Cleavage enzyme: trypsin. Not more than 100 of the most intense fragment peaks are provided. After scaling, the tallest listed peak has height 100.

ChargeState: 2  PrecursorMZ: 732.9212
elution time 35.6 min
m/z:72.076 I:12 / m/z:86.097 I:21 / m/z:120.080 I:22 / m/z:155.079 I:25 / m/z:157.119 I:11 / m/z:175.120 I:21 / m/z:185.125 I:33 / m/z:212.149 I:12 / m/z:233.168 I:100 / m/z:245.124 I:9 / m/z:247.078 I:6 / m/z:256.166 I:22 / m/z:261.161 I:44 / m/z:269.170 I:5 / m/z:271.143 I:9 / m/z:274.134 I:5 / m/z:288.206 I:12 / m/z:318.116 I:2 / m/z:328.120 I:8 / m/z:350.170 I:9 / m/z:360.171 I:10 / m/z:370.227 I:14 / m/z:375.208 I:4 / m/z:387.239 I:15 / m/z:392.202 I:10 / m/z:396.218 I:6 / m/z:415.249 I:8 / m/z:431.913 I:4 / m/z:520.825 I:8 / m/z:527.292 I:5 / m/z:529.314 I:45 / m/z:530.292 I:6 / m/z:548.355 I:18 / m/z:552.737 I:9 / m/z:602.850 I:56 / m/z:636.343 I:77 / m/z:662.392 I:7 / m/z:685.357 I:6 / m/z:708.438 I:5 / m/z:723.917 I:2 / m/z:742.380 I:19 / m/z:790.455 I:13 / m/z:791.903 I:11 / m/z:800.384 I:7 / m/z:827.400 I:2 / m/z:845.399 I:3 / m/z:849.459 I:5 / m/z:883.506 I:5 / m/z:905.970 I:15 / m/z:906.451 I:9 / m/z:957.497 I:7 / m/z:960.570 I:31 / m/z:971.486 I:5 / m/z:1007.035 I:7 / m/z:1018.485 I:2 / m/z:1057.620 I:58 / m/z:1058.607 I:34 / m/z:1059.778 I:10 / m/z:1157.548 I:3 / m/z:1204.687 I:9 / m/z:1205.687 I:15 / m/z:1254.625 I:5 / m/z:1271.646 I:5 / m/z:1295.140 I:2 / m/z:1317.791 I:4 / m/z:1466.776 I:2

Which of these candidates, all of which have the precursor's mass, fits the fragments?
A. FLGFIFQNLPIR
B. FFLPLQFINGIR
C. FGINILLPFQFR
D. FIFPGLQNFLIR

Choose D, FIFPGLQNFLIR. b and y ions matched in the spectrum: 6 for A, 6 for B, 2 for C and 12 for D.

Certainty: almost certain
Peaks accounted for: 175.120 y_1; 288.206 y_2; 548.355 y_4; 662.392 y_5; 790.455 y_6; 960.570 y_8; 1057.620 y_9; 529.314 y_9^2; 1204.687 y_10; 602.850 y_10^2; 1317.791 y_11; 261.161 b_2; 233.168 a_2; 723.917 parent-H2O^2; 155.079 internal PG; 375.208 internal NFL; 86.097 imm L/I; 120.080 imm F; 1058.607 y_9 isotope